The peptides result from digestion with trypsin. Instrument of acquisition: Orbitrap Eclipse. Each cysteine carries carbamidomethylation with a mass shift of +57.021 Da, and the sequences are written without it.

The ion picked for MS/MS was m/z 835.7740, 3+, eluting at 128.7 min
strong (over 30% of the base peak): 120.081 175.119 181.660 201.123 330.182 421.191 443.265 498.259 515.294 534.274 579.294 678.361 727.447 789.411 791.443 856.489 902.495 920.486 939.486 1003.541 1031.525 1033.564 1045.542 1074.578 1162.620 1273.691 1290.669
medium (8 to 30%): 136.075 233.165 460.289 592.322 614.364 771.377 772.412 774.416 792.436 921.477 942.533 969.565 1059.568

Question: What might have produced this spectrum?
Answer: LFCIPATIDLAGAEIELVSM[+15.9949]VAR 0.99

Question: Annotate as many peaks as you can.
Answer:
| m/z | ion |
|---|---|
| 120.081 | imm. F |
| 175.119 | y1 |
| 233.165 | a2 |
| 421.191 | b3 |
| 498.259 | int. PATID |
| 515.294 | y5-CH4SO |
| 534.274 | b4 |
| 579.294 | y5 |
| 614.364 | y6-CH4SO |
| 678.361 | y6 |
| 727.447 | y7-CH4SO |
| 774.416 | y7-NH3 |
| 791.443 | y7 |
| 856.489 | y8-CH4SO |
| 920.486 | y8 |
| 1031.525 | b9 |
| 1033.564 | y9 |
| 1162.620 | y10 |
| 1290.669 | y12 |

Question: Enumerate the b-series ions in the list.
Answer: b3, b4 and b9.

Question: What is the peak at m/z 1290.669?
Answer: The peak at m/z 1290.669 is y12: the last 12 residues (GAEIELVSMVAR), charge 1+.